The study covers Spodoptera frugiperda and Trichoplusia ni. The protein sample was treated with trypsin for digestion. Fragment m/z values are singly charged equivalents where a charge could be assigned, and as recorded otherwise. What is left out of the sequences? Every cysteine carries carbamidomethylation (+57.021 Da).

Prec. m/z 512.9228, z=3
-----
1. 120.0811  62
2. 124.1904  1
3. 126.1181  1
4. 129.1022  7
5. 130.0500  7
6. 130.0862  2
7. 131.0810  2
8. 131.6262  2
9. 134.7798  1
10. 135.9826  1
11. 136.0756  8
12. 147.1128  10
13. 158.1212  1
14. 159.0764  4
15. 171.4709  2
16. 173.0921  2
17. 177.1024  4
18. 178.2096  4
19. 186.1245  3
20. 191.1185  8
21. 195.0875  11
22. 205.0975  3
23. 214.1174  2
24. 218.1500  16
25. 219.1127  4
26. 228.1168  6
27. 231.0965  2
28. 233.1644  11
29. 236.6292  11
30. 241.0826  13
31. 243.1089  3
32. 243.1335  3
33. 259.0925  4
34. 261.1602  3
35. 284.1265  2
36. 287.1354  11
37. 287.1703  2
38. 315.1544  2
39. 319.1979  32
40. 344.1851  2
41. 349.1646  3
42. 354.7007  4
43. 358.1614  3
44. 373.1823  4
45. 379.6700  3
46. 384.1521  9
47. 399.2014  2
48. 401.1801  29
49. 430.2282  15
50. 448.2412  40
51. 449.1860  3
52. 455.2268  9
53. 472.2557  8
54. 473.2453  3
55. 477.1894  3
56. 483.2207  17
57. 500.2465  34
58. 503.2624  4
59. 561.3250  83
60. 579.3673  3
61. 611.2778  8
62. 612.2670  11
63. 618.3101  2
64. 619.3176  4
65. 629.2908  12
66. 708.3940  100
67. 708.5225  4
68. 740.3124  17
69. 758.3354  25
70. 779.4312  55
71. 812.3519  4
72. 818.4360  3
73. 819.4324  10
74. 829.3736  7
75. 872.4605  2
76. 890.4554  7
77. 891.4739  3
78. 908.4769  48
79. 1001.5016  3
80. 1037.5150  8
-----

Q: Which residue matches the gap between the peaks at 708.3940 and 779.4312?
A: Gap: 71.0372 | Match: alanine (A) | Residue mass: 71.0371

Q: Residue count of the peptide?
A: Residues: 14.

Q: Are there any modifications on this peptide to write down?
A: No, none to report.

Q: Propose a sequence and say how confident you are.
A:
1. TGQNVEEAFLETAK (prob. 99%)

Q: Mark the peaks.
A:
immonium F: 120.0811
y1-H2O: 129.1022
y1-NH3: 130.0862
a2: 131.0810
y1: 147.1128
b2: 159.0764
int. TA: 173.0921
int. NV-CO: 186.1245
int. AF-CO: 191.1185
int. NV: 214.1174
y2: 218.1500
int. AF: 219.1127
int. ET: 231.0965
int. FL-CO: 233.1644
int. EE-H2O: 241.0826
int. QN: 243.1089
int. LE: 243.1335
int. EE: 259.0925
int. FL: 261.1602
b3: 287.1354
y3: 319.1979
int. LET: 344.1851
y6++: 354.7007
int. VEE: 358.1614
a4: 373.1823
b4-NH3: 384.1521
int. GQNV: 399.2014
b4: 401.1801
y4-H2O: 430.2282
y4: 448.2412
a5: 472.2557
b5-NH3: 483.2207
b5: 500.2465
y5: 561.3250
b6-H2O: 611.2778
b6-NH3: 612.2670
b6: 629.2908
y6: 708.3940
b7: 758.3354
y7: 779.4312
b8-NH3: 812.3519
b8: 829.3736
y8-H2O: 890.4554
y8: 908.4769
y9: 1037.5150

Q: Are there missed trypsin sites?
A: There are none.

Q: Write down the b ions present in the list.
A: b2, b3, b4, b5, b6, b7 and b8.

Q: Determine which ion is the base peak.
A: The m/z 708.3940 peak is y6, meaning the last 6 residues (FLETAK), charge 1+.